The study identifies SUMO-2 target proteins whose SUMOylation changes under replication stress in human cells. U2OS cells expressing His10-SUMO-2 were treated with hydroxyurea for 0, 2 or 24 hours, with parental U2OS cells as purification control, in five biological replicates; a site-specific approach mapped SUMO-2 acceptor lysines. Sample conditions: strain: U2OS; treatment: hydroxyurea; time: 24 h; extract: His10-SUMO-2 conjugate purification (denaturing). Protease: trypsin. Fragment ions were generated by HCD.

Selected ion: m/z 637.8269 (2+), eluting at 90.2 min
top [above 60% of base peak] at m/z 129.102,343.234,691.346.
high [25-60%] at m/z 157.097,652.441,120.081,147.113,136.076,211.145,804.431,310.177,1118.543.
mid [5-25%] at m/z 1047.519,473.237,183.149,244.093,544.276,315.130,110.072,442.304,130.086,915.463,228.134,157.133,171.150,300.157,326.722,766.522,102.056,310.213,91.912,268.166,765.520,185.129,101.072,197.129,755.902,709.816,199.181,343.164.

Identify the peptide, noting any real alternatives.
{"(carb)-LADQIFAYYK": "99%"}

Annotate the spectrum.
129.10 = a1+; 691.35 = y5+; 157.10 = b1+; 120.08 = immonium F; 147.11 = y1+; 136.08 = immonium Y; 804.43 = y6+; 310.18 = y2+; 1118.54 = y9+; 1047.52 = y8+; 473.24 = y3+; 244.09 = int(DQ); 544.28 = y4+; 315.13 = int(ADQ); 130.09 = y1-NH3+; 915.46 = y7-NH3+; 228.13 = b2+; 101.07 = immonium Q; 343.16 = b3+

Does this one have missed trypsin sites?
No.